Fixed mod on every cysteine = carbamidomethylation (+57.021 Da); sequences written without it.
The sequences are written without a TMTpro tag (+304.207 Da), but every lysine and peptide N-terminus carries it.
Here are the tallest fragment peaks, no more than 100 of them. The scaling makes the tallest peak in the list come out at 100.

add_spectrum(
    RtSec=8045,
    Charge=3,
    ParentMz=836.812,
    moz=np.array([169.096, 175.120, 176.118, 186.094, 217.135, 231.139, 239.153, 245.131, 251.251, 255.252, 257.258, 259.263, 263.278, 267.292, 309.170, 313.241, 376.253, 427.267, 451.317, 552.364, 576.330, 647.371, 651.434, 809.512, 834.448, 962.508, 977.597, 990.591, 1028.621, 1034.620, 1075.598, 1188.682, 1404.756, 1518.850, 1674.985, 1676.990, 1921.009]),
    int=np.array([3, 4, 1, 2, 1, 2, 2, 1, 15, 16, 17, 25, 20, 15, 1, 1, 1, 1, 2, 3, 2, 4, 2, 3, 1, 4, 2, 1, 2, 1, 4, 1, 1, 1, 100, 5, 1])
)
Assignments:
- 451.317: y1
- 552.364: y2
- 651.434: y3
- 809.512: y5
- 977.597: y7
- 1034.620: y8
- 1674.985: y14
- 834.448: b5
- 962.508: b6
- 1075.598: b7
- 1188.682: b8
- 169.096: internal PA
Rank 1: TELADQLIQSAGPASAVTK
Confidence in the match: 0.99
Other contenders: -
Modified residues: only the fixed ones
Elemental formula: C97[13C]14H188N24[15N]4O36
Calculated mass: 2507.4092 Da
Intensity explained: 47%
Backbone bonds with an ion: 10 of 18
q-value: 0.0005
Observed mass: 2507.414 Da

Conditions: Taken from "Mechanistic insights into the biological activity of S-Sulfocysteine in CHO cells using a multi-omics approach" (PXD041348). Species of origin: Cricetulus griseus. Sample conditions: run type: fraction series; strain: CHO-K1 GS; material: cells; extract: tryptic peptides, high pH reversed-phase fraction; fraction: fraction 3. Digestion enzyme: trypsin. MS/MS acquired on timsTOF Pro.